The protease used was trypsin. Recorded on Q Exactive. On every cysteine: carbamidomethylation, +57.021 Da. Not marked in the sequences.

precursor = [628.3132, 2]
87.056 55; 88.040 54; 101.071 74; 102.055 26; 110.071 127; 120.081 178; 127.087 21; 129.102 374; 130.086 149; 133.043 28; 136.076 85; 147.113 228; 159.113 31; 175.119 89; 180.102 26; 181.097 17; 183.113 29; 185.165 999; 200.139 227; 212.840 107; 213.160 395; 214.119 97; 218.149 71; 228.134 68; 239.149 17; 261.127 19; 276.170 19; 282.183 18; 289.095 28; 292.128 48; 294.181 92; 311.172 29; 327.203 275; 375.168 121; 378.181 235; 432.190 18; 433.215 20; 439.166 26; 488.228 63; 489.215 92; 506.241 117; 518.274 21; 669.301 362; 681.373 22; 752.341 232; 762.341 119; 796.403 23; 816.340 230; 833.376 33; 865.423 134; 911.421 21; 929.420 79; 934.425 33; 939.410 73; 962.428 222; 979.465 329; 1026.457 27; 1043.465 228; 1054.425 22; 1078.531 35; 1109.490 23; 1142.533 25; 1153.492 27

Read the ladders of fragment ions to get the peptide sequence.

Precursor record: m/z 628.3132 | charge 2+ | neutral mass 1254.612 Da.

The y ions, taken from the C-terminus, build up from water plus a proton (19.018):
y1 147.113: +128.095 = K
y2 218.149: +71.036 = A
y3 378.181: +160.032 = C(+57.02)
y4 506.241: +128.060 = Q
y5 669.301: +163.060 = Y
y6 816.340: +147.039 = M(+15.99)
y7 929.420: +113.080 = L/I
y8 1043.465: +114.045 = N
y9 1142.533: +99.068 = V
Delta mass, final y ion to intact peptide (MH+): 113.09 = L/I

In the b series, reading runs from the N-terminus and begins at a proton (1.007):
b2 213.160: +212.153 = possibly L/I + V
b3 327.203: +114.043 = N

The peptide matched here is IVNLM[Oxidation]YQCAK; its mass is calculated as 1254.610 Da. Caveat: nothing in these steps tells L from I.

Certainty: 99%
Fragment ions: 87.056 (imm. N) | 101.071 (imm. Q) | 129.102 (y1-H2O) | 130.086 (y1-NH3) | 133.043 (imm. C(cam)) | 136.076 (imm. Y) | 147.113 (y1) | 185.165 (a2) | 200.139 (y2-H2O) | 213.160 (b2) | 214.119 (int. VN) | 218.149 (y2) | 228.134 (int. NL) | 261.127 (int. LM[Oxidation]) | 289.095 (int. QC) | 292.128 (int. YQ) | 327.203 (b3) | 375.168 (int. NLM[Oxidation]) | 378.181 (y3) | 439.166 (int. M[Oxidation]YQ) | 488.228 (y4-H2O) | 489.215 (y4-NH3) | 506.241 (y4) | 669.301 (y5) | 752.341 (y6-CH4SO) | 816.340 (y6) | 865.423 (y7-CH4SO) | 929.420 (y7) | 979.465 (y8-CH4SO) | 1043.465 (y8) | 1078.531 (y9-CH4SO) | 1142.533 (y9)